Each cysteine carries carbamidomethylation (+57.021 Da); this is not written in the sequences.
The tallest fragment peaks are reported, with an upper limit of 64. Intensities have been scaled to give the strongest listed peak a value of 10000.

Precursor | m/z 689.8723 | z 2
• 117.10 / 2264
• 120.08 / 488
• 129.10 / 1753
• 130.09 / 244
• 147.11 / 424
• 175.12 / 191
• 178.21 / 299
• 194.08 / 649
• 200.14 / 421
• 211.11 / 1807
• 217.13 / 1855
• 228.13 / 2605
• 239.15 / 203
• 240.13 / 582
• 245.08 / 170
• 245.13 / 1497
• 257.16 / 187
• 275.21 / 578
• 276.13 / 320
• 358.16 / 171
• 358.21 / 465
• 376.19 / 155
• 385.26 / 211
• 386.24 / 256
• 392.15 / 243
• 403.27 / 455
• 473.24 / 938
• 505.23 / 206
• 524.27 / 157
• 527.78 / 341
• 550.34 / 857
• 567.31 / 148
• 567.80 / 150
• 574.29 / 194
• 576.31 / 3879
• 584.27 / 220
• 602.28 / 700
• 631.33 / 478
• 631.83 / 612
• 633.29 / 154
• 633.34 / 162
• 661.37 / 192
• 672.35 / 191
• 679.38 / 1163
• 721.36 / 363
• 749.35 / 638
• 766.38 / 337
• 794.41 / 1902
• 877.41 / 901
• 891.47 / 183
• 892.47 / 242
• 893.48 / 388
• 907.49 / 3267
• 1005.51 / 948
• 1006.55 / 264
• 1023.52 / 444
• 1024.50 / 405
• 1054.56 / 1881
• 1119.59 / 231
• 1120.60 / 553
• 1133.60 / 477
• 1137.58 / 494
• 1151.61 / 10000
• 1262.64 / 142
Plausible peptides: no reliable match
Neutral mass: 1377.730 Da

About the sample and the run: The origin of the sample is Borreliella burgdorferi. Sample conditions: run type: fraction series; strain: B31-5A4; extract: total proteome, high pH reversed-phase fractionation; fraction: fraction 5.